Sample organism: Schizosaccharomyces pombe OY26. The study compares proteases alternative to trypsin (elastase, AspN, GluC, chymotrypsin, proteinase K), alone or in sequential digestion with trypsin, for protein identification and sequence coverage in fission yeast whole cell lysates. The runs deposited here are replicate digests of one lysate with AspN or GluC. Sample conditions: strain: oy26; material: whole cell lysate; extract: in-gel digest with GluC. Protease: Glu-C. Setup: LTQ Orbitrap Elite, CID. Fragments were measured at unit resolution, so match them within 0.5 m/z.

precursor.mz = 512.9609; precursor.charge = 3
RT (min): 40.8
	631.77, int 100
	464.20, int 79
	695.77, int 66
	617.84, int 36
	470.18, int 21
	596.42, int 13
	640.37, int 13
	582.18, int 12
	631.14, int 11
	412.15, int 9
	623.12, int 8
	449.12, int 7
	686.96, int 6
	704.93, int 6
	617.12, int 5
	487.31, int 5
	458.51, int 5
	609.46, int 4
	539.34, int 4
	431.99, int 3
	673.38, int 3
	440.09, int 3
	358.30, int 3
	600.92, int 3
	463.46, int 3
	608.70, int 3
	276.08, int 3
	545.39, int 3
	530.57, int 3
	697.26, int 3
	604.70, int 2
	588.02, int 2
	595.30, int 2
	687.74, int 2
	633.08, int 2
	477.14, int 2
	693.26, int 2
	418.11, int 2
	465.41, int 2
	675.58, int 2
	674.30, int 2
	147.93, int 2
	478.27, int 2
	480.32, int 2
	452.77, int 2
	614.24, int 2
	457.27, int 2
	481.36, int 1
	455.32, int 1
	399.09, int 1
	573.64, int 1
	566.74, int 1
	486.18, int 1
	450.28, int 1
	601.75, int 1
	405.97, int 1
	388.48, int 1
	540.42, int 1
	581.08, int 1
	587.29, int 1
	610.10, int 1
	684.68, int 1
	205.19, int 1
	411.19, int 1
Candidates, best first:
- VARTMRFKSLAKE: 90%
Modified residues: none; Chemical formula: C67H117N21O18S; Monoisotopic mass: 1535.8606 Da; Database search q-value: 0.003; Protein: Large ribosomal subunit protein uL11A (rpl1201, P0CT83); Residues: 112-124; Order not fixed by the main ion series: V1-R6, K8-S9, L10-A11
Explained peaks:
276.08,y2
358.30,b6^2+
412.15,y7^2+
431.99,b7^2+
464.20,b12^3+
539.34,b9^2+
631.77,b11^2+
695.77,b12^2+